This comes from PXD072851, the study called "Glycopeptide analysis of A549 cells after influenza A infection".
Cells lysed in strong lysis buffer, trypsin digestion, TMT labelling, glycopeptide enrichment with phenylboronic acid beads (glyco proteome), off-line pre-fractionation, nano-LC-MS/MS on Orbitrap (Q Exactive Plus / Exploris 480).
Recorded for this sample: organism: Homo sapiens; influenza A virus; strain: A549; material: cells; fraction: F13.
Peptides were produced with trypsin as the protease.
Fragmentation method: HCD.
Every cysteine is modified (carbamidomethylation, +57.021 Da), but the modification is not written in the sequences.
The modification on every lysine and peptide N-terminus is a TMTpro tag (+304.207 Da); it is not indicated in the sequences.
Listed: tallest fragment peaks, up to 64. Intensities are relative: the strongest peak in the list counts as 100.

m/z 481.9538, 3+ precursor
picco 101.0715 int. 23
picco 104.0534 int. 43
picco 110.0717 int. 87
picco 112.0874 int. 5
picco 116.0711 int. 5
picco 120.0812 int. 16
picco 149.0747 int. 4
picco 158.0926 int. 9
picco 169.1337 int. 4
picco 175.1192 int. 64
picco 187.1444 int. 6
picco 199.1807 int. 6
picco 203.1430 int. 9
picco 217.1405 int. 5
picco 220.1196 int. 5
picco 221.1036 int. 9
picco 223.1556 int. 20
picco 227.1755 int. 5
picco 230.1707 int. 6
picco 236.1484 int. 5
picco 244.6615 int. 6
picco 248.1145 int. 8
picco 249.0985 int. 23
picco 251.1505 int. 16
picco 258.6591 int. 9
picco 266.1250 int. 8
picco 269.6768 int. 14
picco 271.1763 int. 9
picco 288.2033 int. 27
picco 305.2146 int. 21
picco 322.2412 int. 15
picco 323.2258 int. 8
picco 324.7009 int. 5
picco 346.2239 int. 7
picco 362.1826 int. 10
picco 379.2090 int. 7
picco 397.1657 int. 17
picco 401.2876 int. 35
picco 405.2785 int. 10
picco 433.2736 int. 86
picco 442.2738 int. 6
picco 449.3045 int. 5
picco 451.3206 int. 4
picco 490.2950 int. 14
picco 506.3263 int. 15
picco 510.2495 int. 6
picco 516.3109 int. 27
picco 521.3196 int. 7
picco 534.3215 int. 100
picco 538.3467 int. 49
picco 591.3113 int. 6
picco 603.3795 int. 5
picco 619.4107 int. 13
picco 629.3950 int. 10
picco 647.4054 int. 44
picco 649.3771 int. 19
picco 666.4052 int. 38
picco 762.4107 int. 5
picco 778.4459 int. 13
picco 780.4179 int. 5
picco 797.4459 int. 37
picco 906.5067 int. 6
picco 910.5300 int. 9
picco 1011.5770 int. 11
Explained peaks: 101.07 Q immonium, 104.05 M immonium, 110.07 H immonium, 112.09 R-NH3 immonium, 158.09 y1-NH3, 175.12 y1, 199.18 int. IL-CO, 223.16 int. HI-CO, 227.18 int. IL, 251.15 int. HI, 266.13 int. QH, 269.68 y4^2, 271.18 y2-NH3, 288.20 y2, 305.21 intact tag, 379.21 int. QHI, 397.17 int. MQH, 401.29 y3, 405.28 a1, 433.27 b1, 506.33 a2, 510.25 int. LMQH, 516.31 b2-H2O, 521.32 y4-NH3, 534.32 b2, 538.35 y4, 619.41 a3, 629.40 b3-H2O, 647.41 b3, 649.38 y5-NH3, 666.41 y5, 778.45 b4, 780.42 y6-NH3, 797.45 y6, 906.51 b5, 910.53 y7, 1011.58 y8
Candidate sequences:
* QTLMQHILR (prob. 0.99)
Chemical formula: C57[13C]7H111N17[15N]2O16S
Calculated mass: 1442.8352 Da
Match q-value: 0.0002
Organism: Homo sapiens
Precursor neutral mass: 1442.840 Da